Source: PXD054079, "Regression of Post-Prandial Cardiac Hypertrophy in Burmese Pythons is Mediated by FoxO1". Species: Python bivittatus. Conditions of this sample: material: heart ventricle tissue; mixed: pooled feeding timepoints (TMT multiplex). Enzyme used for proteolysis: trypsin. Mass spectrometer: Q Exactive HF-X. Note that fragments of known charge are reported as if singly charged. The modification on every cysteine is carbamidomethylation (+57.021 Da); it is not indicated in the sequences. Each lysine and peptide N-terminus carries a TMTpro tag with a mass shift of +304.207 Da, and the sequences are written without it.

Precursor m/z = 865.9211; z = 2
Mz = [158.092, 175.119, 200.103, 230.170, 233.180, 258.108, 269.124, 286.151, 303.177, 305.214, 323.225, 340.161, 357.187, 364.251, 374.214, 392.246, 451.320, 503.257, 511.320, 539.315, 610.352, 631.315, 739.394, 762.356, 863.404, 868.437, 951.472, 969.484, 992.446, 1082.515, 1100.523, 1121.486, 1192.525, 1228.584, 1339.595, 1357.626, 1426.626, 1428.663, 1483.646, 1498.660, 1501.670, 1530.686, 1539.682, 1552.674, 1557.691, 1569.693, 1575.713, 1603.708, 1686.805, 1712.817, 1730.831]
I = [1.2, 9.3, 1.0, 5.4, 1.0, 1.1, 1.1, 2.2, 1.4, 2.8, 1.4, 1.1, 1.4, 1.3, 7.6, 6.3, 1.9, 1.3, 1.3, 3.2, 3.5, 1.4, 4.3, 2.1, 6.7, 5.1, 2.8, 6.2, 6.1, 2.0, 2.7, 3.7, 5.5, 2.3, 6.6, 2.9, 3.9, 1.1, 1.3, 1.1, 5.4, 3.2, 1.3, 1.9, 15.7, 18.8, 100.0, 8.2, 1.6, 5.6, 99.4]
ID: SFAEETMQEAQR
Posterior probability: 99%
Runners-up: none in contention
Chemical formula: C66[13C]7H116N18[15N]2O26S
Precursor error: +0.6 ppm
Intensity explained: 53%
Backbone bonds with an ion: 11 of 11
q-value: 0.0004
Neutral mass: 1729.828 Da
Stretches of unproven order: none
Peak identities: [(175.119, "y1"), (303.177, "y2"), (374.214, "y3"), (503.257, "y4"), (631.315, "y5"), (762.356, "y6"), (863.404, "y7"), (992.446, "y8"), (1121.486, "y9"), (1192.525, "y10"), (1339.595, "y11"), (392.246, "b1"), (539.315, "b2"), (610.352, "b3"), (739.394, "b4"), (868.437, "b5"), (969.484, "b6"), (1100.523, "b7"), (1228.584, "b8"), (1357.626, "b9"), (1428.663, "b10"), (158.092, "y1-17"), (286.151, "y2-17"), (357.187, "y3-17"), (951.472, "b6-18"), (1082.515, "b7-18"), (1539.682, "b11-17"), (364.251, "a1"), (511.320, "a2"), (1730.831, "prec"), (305.214, "whole tag")]